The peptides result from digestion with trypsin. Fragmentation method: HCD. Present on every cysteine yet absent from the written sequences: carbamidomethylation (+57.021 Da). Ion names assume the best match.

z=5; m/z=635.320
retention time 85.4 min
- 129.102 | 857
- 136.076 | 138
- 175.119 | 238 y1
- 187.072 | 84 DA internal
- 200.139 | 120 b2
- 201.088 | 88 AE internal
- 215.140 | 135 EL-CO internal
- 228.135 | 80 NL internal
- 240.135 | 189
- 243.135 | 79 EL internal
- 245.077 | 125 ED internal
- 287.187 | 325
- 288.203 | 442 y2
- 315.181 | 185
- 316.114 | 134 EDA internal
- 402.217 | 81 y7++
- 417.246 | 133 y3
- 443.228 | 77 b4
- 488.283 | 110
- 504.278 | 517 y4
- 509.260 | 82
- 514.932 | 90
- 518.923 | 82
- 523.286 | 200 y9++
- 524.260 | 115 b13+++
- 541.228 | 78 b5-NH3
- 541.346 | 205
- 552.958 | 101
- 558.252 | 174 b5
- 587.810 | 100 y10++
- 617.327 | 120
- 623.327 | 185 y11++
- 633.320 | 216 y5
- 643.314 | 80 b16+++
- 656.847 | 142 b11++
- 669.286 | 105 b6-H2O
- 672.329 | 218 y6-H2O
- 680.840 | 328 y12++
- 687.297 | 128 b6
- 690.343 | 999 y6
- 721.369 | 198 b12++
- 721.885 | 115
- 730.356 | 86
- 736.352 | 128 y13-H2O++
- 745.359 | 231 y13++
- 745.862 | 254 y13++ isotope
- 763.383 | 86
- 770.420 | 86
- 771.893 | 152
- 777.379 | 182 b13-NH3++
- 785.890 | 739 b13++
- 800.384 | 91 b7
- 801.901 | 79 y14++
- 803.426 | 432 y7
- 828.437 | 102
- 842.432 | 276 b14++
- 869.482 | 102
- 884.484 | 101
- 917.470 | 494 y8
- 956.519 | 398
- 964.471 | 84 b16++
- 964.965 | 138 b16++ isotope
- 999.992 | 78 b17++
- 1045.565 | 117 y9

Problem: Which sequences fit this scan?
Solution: KANEDELKRLDEELEDAEKNLGESEIR
P(correct): 0.99

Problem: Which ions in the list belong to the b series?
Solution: b2, b4, b5, b6, b7, b11, b12, b13, b14, b16 and b17.

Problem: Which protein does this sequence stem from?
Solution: 26S proteasome non-ATPase regulatory subunit 6 (PSMD6, Q15008), residues 75 to 101.